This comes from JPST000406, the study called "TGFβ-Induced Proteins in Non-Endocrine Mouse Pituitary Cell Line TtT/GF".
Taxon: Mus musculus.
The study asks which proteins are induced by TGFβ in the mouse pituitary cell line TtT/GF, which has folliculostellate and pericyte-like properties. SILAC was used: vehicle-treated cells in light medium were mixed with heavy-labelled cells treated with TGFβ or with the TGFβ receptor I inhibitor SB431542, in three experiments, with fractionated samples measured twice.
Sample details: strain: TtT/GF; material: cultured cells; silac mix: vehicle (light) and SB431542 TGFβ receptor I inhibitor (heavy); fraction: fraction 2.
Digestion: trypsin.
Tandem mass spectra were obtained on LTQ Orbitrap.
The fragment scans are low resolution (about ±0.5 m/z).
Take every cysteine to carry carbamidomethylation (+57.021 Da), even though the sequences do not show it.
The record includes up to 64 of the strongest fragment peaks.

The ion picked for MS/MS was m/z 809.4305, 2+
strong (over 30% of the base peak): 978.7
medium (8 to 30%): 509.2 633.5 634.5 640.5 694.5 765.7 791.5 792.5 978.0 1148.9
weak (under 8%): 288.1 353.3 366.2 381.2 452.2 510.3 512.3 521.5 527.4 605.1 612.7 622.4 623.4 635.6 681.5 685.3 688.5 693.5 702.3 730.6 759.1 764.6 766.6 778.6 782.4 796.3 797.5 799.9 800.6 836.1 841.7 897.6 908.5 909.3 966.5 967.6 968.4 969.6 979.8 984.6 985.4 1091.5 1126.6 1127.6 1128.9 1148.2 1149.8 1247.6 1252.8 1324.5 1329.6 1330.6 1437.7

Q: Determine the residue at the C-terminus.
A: It is arginine (R).

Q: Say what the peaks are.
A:
366.2: y_3 +GQR(+6.02)
681.5: y_6 +DEA
782.4: y_7 +T
978.7: y_9 +PV
1091.5: y_10 +I
1148.9: y_11 +G
1247.6: y_12 +V
640.5: b_6
1252.8: b_12
1437.7: b_14 +GQ
353.3: b_3-H2O
452.2: b_4-H2O
509.2: b_5-H2O
622.4: b_6-H2O
800.6: p-H2O²⁺
979.8: y_9 iso1
1149.8: y_11 iso1

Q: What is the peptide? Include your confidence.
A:
1. ELQVGIPVTDEAGQR(+6.02) [confident, 99%]

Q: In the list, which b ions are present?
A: b6, b12 and b14.

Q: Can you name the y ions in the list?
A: y3, y6, y7, y9, y10, y11 and y12.

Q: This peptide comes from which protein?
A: Sideroflexin-3 (Sfxn3, Q91V61), residues 199 to 213.

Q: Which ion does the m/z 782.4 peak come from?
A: m/z 782.4 is identified as y_7, representing the last 7 residues (TDEAGQR), charge 1+.